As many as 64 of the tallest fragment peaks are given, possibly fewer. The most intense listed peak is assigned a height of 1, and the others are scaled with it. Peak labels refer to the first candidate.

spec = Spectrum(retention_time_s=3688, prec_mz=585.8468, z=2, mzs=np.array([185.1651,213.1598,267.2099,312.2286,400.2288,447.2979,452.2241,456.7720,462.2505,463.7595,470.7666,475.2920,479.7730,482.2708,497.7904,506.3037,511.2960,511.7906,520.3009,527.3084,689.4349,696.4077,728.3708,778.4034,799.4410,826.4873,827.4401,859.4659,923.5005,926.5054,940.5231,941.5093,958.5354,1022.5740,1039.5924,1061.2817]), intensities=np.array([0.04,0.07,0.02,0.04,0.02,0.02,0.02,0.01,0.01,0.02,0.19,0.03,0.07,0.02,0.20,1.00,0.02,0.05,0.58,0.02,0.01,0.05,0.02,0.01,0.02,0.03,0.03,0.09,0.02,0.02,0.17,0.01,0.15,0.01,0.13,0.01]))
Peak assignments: y4 (482.27) | y6 +IT (696.41) | y7 +Y (859.47) | y8 +V (958.54) | y8++ (479.77) | b2 +LV (213.16) | b3 +V (312.23) | b4 +Y (475.29) | b7 +ITH (826.49) | b8 +N (940.52) | b8++ (470.77) | b9 +V (1039.59) | b9++ (520.30) | y8-NH3 (941.51) | b8-NH3 (923.50) | b8-NH3++ (462.25) | b9-NH3 (1022.57) | b9-H2O++ (511.30) | b9-NH3++ (511.79) | a2 (185.17) | a4 (447.30) | int(THNV) (452.22)
Best match: LVVYITHNVL - high, 99%
Modifications: none; Elemental formula: C56H91N13O14; Calculated mass: 1169.6808 Da; Precursor mass error: -1.5 ppm; Share of listed intensity explained: 56%; Source protein: Serine-repeat antigen protein 6 (SERA6, Q9TY96); Location: 245-254; Organism: Plasmodium falciparum; Observed mass: 1169.679 Da; Termini: one end was not made by the enzyme

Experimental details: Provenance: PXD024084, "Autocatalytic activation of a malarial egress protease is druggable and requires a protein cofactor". The sample originates from Plasmodium falciparum 3D7. Sample conditions: material: schizonts (in human erythrocytes); extract: anti-HA immunoprecipitate, SDS-PAGE gel band; fraction: gel band B. Digestion was done with trypsin. The peptide ions were fragmented by CID; the mass spectrometer was Orbitrap Fusion Lumos.